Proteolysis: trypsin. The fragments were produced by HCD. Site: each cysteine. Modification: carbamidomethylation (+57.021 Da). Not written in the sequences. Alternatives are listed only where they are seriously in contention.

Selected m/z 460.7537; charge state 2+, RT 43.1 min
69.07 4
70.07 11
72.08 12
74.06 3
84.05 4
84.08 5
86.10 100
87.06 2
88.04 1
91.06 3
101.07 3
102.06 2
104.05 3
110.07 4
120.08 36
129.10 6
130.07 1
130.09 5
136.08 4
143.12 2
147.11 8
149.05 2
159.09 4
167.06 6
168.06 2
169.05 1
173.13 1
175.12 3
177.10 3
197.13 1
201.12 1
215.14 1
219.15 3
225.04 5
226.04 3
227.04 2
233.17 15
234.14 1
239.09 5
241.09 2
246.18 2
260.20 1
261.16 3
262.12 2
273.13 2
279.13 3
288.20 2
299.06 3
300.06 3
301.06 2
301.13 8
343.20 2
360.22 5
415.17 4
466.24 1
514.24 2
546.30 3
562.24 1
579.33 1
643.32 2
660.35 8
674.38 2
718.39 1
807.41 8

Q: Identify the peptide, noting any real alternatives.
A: IFNWNVK
Confidence in the match: secure

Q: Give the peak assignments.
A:
ion	m/z
imm. V	72.08
imm. K-NH3	84.08
imm. L/I	86.10
imm. N	87.06
imm. F	120.08
y_1-H2O	129.10
y_1-NH3	130.09
y_1	147.11
imm. W	159.09
a_2	233.17
y_2	246.18
b_2	261.16
int. FN	262.12
int. NW-CO	273.13
int. NW	301.13
y_3-NH3	343.20
y_3	360.22
int. NWN	415.17
int. NWNV	514.24
y_4	546.30
int. FNWN	562.24
y_5-NH3	643.32
y_5	660.35
y_6	807.41